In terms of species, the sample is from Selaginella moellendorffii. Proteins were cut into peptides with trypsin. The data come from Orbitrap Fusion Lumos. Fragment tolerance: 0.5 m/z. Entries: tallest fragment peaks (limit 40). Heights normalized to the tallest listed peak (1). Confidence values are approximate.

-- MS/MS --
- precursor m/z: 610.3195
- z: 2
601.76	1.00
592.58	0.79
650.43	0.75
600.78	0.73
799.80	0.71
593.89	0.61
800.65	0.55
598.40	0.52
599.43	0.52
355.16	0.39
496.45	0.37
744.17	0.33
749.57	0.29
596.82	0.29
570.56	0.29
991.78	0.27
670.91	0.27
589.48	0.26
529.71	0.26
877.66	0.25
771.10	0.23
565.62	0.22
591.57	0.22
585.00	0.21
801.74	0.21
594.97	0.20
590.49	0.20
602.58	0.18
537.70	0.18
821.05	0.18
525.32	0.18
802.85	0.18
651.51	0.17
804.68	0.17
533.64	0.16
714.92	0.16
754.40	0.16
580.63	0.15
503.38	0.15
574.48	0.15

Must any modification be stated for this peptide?
No, nothing to report.

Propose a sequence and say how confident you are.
{"DINQVFENLK": 0.99}

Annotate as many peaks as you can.
m/z 601.76: precursor-H2O^2
m/z 650.43: y5
m/z 496.45: y8^2
m/z 749.57: y6
m/z 570.56: b5
m/z 991.78: y8
m/z 877.66: y7
m/z 651.51: y5 isotope
m/z 503.38: y4

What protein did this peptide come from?
Protein YIP (SELMODRAFT_151300, D8RZI4), residues 118 to 127; it is shared, with other genes numbering 1.